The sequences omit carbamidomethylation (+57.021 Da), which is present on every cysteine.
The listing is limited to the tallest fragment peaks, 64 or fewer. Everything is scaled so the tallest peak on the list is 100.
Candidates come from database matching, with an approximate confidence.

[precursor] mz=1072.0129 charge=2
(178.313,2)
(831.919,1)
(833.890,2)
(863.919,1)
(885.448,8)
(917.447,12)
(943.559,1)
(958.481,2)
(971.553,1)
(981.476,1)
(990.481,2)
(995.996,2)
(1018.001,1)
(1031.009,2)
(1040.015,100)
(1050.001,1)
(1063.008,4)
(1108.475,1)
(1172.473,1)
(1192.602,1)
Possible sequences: {"VTSETVVRVPMM[+15.9949]SREDQY": "less likely", "VTSETVVRVPM[+15.9949]MSREDQY": "less likely"}
Positional isomers that this scan does not fully resolve.
Measured neutral mass: 2142.011 Da
Fragment matches, taking the likeliest candidate:
| m/z | ion |
|---|---|
| 1172.473 | y9 |
| 863.919 | y14++ |
| 971.553 | b9 |
| 917.447 | b16++ |
| 981.476 | b17++ |
| 1108.475 | y9-CH4SO |
| 831.919 | y14-CH4SO++ |
| 943.559 | a9 |
| 1040.015 | precursor-CH4SO++ |
| 1063.008 | precursor-H2O++ |

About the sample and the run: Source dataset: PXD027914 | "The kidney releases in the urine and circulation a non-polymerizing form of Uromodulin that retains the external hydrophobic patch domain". Organism of origin: Homo sapiens. Sample conditions: method: Orbitrap Fusion Lumos, chymotrypsin digest, EThcD. The proteins underwent chymotrypsin digestion. MS2 fragmentation method: HCD.